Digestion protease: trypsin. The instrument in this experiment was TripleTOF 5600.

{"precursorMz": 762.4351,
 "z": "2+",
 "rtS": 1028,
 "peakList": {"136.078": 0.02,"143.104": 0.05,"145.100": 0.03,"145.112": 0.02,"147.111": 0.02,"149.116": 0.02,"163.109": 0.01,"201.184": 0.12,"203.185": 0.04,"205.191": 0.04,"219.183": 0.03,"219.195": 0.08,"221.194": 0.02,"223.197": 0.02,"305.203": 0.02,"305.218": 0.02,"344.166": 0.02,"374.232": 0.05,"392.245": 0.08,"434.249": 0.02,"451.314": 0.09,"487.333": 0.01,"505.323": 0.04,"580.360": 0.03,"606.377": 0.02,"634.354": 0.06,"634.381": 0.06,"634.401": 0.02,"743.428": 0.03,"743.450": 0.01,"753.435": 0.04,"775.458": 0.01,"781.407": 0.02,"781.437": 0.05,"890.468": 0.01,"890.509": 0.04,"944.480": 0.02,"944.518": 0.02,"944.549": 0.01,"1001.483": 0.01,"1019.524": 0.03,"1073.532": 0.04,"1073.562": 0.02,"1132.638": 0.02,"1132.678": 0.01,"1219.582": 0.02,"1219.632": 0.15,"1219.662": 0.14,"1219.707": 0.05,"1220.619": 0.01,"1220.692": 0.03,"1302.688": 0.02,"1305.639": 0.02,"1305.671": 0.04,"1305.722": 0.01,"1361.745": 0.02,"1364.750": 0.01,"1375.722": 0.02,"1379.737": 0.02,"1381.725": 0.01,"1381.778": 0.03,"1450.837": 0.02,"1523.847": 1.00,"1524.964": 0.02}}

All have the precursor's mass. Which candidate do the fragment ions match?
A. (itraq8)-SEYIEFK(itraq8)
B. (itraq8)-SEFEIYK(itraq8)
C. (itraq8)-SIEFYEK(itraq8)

C, which is (itraq8)-SIEFYEK(itraq8).

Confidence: 98%
Annotated peaks:
| m/z | ion |
|---|---|
| 1523.847 | precursor |
| 451.314 | y1 |
| 392.245 | b1 |
| 634.381 | b3 |
| 781.437 | b4 |
| 505.323 | b2 |
| 890.509 | y4 |
| 753.435 | precursor-H2O^2 |
| 1073.532 | b6 |
| 1019.524 | y5 |
| 580.360 | y2 |
| 743.428 | y3 |
| 944.518 | b5 |
| 136.078 | Y immonium |
| 606.377 | a3 |
| 1132.638 | y6 |